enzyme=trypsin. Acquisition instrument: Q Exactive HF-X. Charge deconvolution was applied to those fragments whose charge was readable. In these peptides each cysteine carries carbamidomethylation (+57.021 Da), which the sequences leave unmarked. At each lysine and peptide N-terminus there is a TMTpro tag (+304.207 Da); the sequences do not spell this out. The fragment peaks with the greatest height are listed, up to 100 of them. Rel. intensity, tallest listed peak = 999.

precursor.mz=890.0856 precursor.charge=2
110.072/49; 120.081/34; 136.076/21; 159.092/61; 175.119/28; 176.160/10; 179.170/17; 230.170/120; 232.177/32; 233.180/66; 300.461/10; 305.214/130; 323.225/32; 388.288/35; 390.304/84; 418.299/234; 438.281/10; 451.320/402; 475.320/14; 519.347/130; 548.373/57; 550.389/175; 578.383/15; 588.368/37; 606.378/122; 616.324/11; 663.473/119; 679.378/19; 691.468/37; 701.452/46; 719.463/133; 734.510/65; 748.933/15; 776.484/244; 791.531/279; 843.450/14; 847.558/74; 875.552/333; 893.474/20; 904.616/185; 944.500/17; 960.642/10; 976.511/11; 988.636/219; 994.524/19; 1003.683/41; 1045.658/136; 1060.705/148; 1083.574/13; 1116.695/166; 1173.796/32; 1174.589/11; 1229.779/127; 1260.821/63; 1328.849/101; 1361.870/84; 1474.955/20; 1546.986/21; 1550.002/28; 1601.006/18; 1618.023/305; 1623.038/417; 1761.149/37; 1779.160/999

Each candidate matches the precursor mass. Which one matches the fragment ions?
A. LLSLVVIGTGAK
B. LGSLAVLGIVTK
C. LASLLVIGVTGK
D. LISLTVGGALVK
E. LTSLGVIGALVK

Candidate E.

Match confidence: 99%
Fragment annotation: precursor 1779.16, y1 451.32, b6 875.55, y5 791.53, b5 776.48, b1 418.30, b7 988.64, y6 904.62, y2 550.39, b9 1116.70, y8 1060.71, b8 1045.66, b4 719.46, b2 519.35, intact tag 305.21, b10 1229.78, b3 606.38, y3 663.47, b11 1328.85, a1 390.30, y11 1361.87, a6 847.56, y4 734.51, y10 1260.82, b4-H2O 701.45, y7 1003.68, a4 691.47, b3-H2O 588.37, y9 1173.80, a3 578.38, a7 960.64